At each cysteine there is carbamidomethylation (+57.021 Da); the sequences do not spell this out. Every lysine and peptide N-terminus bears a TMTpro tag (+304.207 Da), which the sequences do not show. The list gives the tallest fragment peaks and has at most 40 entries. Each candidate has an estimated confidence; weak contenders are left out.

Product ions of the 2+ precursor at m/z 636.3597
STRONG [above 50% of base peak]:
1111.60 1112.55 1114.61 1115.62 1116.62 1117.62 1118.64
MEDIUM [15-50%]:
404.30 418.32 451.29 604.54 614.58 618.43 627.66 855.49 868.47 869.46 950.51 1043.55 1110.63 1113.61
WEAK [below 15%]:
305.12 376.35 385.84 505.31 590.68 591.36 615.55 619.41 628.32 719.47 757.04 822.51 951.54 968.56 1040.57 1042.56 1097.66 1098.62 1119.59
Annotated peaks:
mz,ion
868.47,y7
404.30,b1 +V
505.31,b2 +T
618.43,b3 +L
719.47,b4 +T
950.51,b6 +CA
1097.66,b7 +F
305.12,y2-NH3
376.35,a1
627.66,precursor-H2O(2+)
628.32,precursor-NH3(2+)
951.54,b6 M+1
Putative peptide: VTLTCAFR
Probability correct: 90%
Explained intensity: 20%
Backbone bonds with an ion: 6 of 7
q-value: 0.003
Termini: one end was not made by the enzyme
Order not fixed by the main ion series: C5-A6

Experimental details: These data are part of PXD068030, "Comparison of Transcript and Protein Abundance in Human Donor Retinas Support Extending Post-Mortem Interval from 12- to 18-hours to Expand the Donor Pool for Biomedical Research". The sample was obtained from Homo sapiens. Conditions of this sample: material: retina (macular punch inferior to fovea); mixed in multiplex: post-mortem interval 12 h and 18 h, 7 donors; fraction: high pH fraction 30% acetonitrile. The proteins were cleaved with trypsin. Setup: Orbitrap Eclipse, CID. Fragments were measured at unit resolution, so match them within 0.5 m/z.